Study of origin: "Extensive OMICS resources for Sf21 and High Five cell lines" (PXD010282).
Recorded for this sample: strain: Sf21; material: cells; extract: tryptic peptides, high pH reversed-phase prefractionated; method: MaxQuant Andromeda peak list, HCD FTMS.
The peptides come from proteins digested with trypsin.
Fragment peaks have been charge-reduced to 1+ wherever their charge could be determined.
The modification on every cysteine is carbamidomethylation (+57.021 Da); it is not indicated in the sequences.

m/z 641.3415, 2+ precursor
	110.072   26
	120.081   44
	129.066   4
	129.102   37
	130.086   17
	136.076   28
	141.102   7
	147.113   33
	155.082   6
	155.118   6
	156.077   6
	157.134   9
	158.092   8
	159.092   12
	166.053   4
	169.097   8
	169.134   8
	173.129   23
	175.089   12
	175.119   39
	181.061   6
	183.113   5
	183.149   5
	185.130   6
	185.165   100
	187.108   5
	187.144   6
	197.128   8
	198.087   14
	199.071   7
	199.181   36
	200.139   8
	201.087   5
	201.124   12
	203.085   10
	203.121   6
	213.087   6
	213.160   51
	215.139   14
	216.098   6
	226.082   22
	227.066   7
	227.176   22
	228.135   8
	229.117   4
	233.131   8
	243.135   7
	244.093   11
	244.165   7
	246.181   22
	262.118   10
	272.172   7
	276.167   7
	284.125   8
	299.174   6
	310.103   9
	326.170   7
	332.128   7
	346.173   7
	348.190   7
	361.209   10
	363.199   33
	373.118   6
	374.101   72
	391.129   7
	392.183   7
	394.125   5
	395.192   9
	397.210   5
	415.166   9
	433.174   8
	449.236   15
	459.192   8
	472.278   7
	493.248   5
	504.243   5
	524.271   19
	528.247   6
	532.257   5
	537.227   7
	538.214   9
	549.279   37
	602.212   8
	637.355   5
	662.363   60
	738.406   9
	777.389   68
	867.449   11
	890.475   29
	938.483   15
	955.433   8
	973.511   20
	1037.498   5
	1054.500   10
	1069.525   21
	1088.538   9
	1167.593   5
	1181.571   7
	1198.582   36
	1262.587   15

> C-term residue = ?
K (lysine).

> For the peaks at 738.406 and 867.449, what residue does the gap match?
Observed difference: 129.043. Matching residue: glutamate (E). Residue mass: 129.043.

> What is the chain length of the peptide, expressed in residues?
The peptide is 11 residues long.

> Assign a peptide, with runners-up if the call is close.
IVMAETIYDVK
Confidence: 0.99

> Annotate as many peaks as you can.
y1: 147.113
y2: 246.181
y3: 361.209
y4: 524.271
y5: 637.355
y6: 738.406
y7: 867.449
y8: 938.483
y9: 1069.525
b2: 213.160
y1-H2O: 129.102
y1-NH3: 130.086
a2: 185.165
internal MAE: 332.128
internal IYD: 392.183
internal MAET: 433.174
immonium Y: 136.076

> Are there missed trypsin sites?
None.

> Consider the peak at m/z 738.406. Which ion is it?
The peak at m/z 738.406 is assigned to y6, which represents the last 6 residues (TIYDVK), charge 1+.

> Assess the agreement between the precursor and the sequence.
A theoretical m/z of 641.3416 puts the error at -0.1 ppm.

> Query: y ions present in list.
y1, y2, y3, y4, y5, y6, y7, y8 and y9.